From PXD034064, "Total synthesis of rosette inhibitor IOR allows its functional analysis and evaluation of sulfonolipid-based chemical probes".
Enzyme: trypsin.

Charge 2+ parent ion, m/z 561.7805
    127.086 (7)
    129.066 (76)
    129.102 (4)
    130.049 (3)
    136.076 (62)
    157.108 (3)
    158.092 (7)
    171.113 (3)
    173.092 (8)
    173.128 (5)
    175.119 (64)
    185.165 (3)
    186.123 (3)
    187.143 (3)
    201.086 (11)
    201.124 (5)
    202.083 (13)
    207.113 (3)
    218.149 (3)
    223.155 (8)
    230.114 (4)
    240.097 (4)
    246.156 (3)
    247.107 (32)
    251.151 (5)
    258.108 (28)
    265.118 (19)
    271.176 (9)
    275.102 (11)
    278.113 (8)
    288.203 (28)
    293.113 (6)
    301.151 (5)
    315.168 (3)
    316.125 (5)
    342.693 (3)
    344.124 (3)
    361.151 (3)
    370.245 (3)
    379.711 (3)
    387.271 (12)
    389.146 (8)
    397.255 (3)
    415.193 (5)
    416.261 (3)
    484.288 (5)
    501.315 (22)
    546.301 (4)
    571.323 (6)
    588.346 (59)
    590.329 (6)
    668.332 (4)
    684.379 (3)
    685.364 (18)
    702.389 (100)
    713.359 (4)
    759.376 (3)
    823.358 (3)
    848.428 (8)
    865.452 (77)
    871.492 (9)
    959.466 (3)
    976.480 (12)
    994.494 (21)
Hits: {"GAEYNSNVLR": "very strong"}
PTMs: none; Formula: C47H75N15O17; Monoisotopic mass: 1121.5465 Da; Mass error: -0.1 ppm; Share of listed intensity explained: 83%; Neutral mass: 1121.546 Da; Residues whose order the peaks leave open: G1-A2
Peak annotations: 175.119 is y1 | 288.203 is y2 | 387.271 is y3 | 501.315 is y4 | 588.346 is y5 | 702.389 is y6 | 865.452 is y7 | 994.494 is y8 | 129.066 is b2 | 258.108 is b3 | 157.108 is y1-H2O | 158.092 is y1-NH3 | 271.176 is y2-NH3 | 370.245 is y3-NH3 | 484.288 is y4-NH3 | 571.323 is y5-NH3 | 684.379 is y6-H2O | 685.364 is y6-NH3 | 342.693 is y6-H2O^2 | 848.428 is y7-NH3 | 976.480 is y8-H2O | 240.097 is b3-H2O | 230.114 is a3 | 173.092 is internal-AE-CO | 201.086 is internal-AE | 202.083 is internal-NS | 265.118 is internal-EY-CO | 275.102 is internal-EY-H2O | 278.113 is internal-YN | 293.113 is internal-EY | 301.151 is internal-SNV | 316.125 is internal-NSN | 415.193 is internal-NSNV | 136.076 is imm. Y